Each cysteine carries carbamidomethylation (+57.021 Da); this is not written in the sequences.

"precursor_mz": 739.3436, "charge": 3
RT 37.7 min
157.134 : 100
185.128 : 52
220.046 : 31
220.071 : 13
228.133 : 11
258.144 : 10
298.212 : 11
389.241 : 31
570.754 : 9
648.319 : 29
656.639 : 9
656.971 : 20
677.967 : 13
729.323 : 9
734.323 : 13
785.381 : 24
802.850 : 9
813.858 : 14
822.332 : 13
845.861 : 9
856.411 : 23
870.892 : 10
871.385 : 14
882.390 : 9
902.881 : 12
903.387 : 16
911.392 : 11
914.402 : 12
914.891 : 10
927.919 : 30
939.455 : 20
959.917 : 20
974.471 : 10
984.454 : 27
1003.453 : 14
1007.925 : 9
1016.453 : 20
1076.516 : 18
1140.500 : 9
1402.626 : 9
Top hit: ALLNNSHYYHM(ox)AHSGDLEK (prob. 99%)
Modified residues: oxidation on M11; Elemental formula: C96H142N28O31S; Precursor error: -1.2 ppm; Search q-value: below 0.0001; Order not fixed by the main ion series: A1-L2, S6-Y9, S14-D16, L17-K19
Explained peaks:
157.134 : 100 "a2+"
185.128 : 52 "b2+"
220.046 : 31 "?"
220.071 : 13 "?"
228.133 : 11 "internal LN"
258.144 : 10 "y2-H2O+"
298.212 : 11 "b3+"
389.241 : 31 "y3+"
570.754 : 9 "y10++"
648.319 : 29 "y6+"
656.639 : 9 "?"
656.971 : 20 "?"
677.967 : 13 "y17+++"
729.323 : 9 "?"
734.323 : 13 "?"
785.381 : 24 "y7+"
802.850 : 9 "?"
813.858 : 14 "?"
822.332 : 13 "?"
845.861 : 9 "y14++"
856.411 : 23 "y8+"
870.892 : 10 "y15-CH4SO++"
871.385 : 14 "?"
882.390 : 9 "?"
902.881 : 12 "y15++"
903.387 : 16 "y15++ iso1"
911.392 : 11 "?"
914.402 : 12 "b16++"
914.891 : 10 "?"
927.919 : 30 "?"
939.455 : 20 "y9-CH4SO+"
959.917 : 20 "y16++"
974.471 : 10 "?"
984.454 : 27 "y17-CH4SO++"
1003.453 : 14 "y9+"
1007.925 : 9 "y17-NH3++"
1016.453 : 20 "y17++"
1076.516 : 18 "b9+"
1140.500 : 9 "y10+"
1402.626 : 9 "?"

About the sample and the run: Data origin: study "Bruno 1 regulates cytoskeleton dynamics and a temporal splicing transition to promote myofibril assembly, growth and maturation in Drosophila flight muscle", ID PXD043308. The sample was taken from Drosophila melanogaster. The sample: material: flight muscle. Digestion: trypsin. The instrument was Q Exactive HF, and the fragmentation method was HCD.